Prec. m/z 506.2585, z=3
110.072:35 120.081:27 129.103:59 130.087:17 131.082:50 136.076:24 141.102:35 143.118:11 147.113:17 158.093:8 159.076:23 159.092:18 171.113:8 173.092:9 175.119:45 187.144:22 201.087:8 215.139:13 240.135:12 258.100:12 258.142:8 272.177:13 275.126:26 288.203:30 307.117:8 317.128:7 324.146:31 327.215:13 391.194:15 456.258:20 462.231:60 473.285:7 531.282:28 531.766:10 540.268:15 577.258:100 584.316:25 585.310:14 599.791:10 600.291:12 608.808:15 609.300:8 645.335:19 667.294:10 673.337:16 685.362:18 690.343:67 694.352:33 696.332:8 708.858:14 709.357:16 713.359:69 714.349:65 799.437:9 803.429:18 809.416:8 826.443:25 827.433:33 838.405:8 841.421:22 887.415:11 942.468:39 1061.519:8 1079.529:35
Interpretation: RVAEQ[Deamidated]ELLDASER (0.55); RVAEQELLDASER via the M+1 peak (0.40)
Taxon: Mus musculus
Neutral mass: 1515.754 Da
Annotated peaks (top candidate): b2-NH3++ 120.081; y1-NH3+ 158.093; y1+ 175.119; b3+ 327.215; y3+ 391.194; b4+ 456.258; y4+ 462.231; y5+ 577.258; y6+ 690.343; b6-H2O+ 696.332; b6+ 714.349; a7+ 799.437; y7+ 803.429; b7-H2O+ 809.416; b7+ 827.433; y9+ 1061.519

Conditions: The sample was sourced from Mus musculus. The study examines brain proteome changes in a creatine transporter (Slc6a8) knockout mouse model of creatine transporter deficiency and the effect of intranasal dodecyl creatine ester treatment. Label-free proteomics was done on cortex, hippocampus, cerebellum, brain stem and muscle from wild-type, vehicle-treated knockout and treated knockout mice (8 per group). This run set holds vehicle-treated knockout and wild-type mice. Protease for the digest: trypsin. Instrument: Q Exactive HF, HCD.